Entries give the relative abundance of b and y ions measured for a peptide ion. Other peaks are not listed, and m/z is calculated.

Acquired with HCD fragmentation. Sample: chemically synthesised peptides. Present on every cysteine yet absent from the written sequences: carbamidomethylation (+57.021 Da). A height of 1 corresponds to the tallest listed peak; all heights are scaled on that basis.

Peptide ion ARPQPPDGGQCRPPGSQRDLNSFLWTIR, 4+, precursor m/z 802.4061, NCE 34
175.119	1.00 y1
228.146	0.83 b2
288.203	0.08 y2
325.198	0.06 b3
389.251	0.13 y3
453.257	0.54 b4
575.324	0.27 y9++
575.330	0.27 y4
629.667	0.09 y16+++
648.319	0.12 b18+++
660.815	0.39 b12++
686.661	0.06 b19+++
688.414	0.22 y5
762.389	0.94 b7
786.378	0.14 b15++
791.381	0.12 b22+++
815.745	0.46 y21+++
819.411	0.10 b8
835.482	0.11 y6
876.432	0.10 b9
878.098	0.08 b24+++
886.438	0.06 y23+++
895.471	0.20 y15++
918.789	0.18 y24+++
943.997	0.53 y16++
973.807	0.07 b26+++
993.826	0.10 y26+++
1004.491	0.09 b10
1036.557	0.08 y8
1149.641	0.12 y9

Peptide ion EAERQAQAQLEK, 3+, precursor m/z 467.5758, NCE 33
147.113	0.51 y1
201.087	0.09 b2
259.153	0.04 y4++
276.155	0.35 y2
389.239	0.49 y3
407.196	0.04 b7++
458.248	0.03 y8++
517.298	0.22 y4
536.299	0.11 y9++
588.335	1.00 y5
600.820	0.30 y10++
614.289	0.04 b5
636.339	0.17 y11++
685.326	0.12 b6
716.394	0.26 y6
787.431	0.08 y7
813.385	0.04 b7
884.422	0.03 b8

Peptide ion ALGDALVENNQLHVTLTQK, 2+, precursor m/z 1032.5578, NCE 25
185.128	0.06 b2
275.171	0.14 y2
357.177	0.14 b4
376.219	0.51 y3
428.214	0.33 b5
489.303	0.20 y4
541.298	0.42 b6
590.351	0.54 y5
640.366	0.35 b7
689.419	0.17 y6
762.412	0.29 y13++
769.409	0.17 b8
818.954	0.38 y14++
826.478	0.43 y7
854.473	0.62 y15++
895.476	0.04 b17++
911.987	0.05 y16++
939.562	0.23 y8
940.497	0.62 y17++
959.505	0.13 b18++
997.039	0.05 y18++
997.495	0.07 b10
1067.621	0.12 y9
1125.553	0.06 b11
1181.664	0.23 y10
1238.638	0.12 b12
1295.707	0.48 y11
1375.696	0.17 b13
1424.749	1.00 y12
1474.765	0.47 b14
1523.818	0.60 y13
1575.812	0.15 b15
1636.902	0.06 y14
1688.897	0.29 b16
1789.944	0.16 b17

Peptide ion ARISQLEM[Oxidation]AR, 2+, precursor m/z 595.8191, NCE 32
175.119	0.85 y1
228.146	0.46 b2
246.156	0.23 y2
341.230	0.11 b3
393.191	0.13 y3
399.727	0.12 b7++
428.262	0.11 b4
522.234	0.18 y4
556.320	0.31 b5
635.318	0.18 y5
669.404	0.39 b6
763.377	0.11 y6
798.447	1.00 b7
850.409	0.41 y7
945.482	0.17 b8
963.493	0.28 y8

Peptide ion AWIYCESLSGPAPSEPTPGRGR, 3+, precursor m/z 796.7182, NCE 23
175.119	0.01 y1
258.124	0.65 b2
271.662	0.03 y5++
370.712	0.05 y7++
371.208	0.20 b3
435.233	0.01 y8++
527.275	0.11 y10++
534.271	0.04 b4
611.320	0.09 y12++
639.831	0.25 y13++
683.347	0.28 y14++
694.302	0.02 b5
739.889	0.10 y15++
783.405	0.22 y16++
823.344	0.02 b6
847.926	0.22 y17++
869.459	0.01 y8
910.376	0.02 b7
927.942	0.47 y18++
1009.473	1.00 y19++
1023.460	0.02 b8
1066.016	0.62 y20++
1110.492	0.02 b9
1335.604	0.01 b12

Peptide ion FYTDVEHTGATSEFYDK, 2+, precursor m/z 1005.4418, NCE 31
147.113	0.65 y1
262.140	1.00 y2
311.139	0.68 b2
425.203	0.70 y3
572.271	0.54 y4
742.339	0.50 y13++
889.394	0.48 y7
1118.500	0.82 y10
1255.559	0.93 y11
1384.602	0.60 y12

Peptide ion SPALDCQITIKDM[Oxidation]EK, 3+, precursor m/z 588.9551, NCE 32
147.113	0.14 y1
185.092	0.66 b2
256.129	0.63 b3
276.155	0.06 y2
333.660	0.02 y5++
369.213	0.09 b4
390.202	0.03 y6++
423.191	0.16 y3
440.726	0.08 y7++
484.240	0.09 b5
497.268	0.04 y8++
538.218	0.24 y4
561.297	0.06 y9++
641.312	0.47 y10++
644.271	0.04 b6
666.313	0.41 y5
698.826	0.79 y11++
755.368	0.77 y12++
772.329	0.12 b7
779.397	0.27 y6
790.887	1.00 y13++
839.413	0.07 y14++
880.444	0.74 y7
885.413	0.02 b8
993.529	0.25 y8
1121.587	0.06 y9
1396.645	0.02 y11

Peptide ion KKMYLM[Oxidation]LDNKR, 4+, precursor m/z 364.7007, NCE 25
129.102	0.46 b2++
175.119	0.18 y1
209.132	1.00 y3++
303.214	0.12 y2
323.188	0.14 y5++
332.696	0.03 b5++
396.705	0.24 y6++
417.257	0.05 y3
443.234	0.07 y10+++
453.247	0.16 y7++
520.269	0.17 b8++
532.284	0.10 y4
534.779	0.06 y8++
645.368	0.05 y5

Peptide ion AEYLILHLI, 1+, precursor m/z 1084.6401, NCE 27
364.150	0.29 b3
382.245	0.80 y3
477.234	0.51 b4
495.329	0.38 y4
590.318	0.54 b5
608.413	0.16 y5
703.403	0.35 b6
840.461	1.00 b7
953.545	0.91 b8